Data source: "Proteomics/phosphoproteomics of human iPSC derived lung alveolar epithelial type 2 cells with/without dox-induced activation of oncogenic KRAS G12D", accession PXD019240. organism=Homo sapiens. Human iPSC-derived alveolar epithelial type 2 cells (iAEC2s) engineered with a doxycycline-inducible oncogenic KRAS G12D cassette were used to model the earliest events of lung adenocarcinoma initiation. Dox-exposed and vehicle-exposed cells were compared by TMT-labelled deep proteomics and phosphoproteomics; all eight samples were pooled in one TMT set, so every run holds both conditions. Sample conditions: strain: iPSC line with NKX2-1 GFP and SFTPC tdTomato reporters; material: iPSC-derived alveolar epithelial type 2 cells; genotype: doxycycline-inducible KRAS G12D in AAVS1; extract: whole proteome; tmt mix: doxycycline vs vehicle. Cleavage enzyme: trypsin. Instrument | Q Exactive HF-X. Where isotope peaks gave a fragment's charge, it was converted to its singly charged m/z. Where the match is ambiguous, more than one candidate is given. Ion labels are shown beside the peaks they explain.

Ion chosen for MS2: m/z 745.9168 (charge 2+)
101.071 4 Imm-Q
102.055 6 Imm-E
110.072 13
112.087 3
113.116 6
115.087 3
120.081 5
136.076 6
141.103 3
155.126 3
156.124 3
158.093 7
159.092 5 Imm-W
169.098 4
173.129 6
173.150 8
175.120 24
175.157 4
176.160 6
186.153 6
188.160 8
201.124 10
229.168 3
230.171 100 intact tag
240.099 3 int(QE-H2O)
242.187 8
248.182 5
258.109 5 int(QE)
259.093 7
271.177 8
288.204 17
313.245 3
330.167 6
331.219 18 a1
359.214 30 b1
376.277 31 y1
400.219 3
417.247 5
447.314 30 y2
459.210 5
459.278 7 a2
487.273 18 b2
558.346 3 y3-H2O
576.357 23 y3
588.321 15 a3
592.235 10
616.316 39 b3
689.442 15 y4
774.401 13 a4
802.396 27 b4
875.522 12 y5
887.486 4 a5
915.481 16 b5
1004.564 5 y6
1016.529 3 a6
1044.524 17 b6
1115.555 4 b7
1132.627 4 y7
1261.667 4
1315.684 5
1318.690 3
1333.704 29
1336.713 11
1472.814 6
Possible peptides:
  (tmt)-EQEWIEAK(tmt) (secure, 99%)
Modifications: a TMT 6/10/11-plex tag on the N-terminus and a TMT 6/10/11-plex tag on K8; Chemical formula: C62[13C]8H109N13[15N]2O20; Monoisotopic mass: 1489.8182 Da; Mass error: +0.5 ppm; Bonds covered: 7 of 7; Protein: Prolyl 3-hydroxylase 3 (P3H3, Q8IVL6); Residues: 681-688; Protein's organism: Homo sapiens; Observed mass: 1489.819 Da; Residues whose order the peaks leave open: none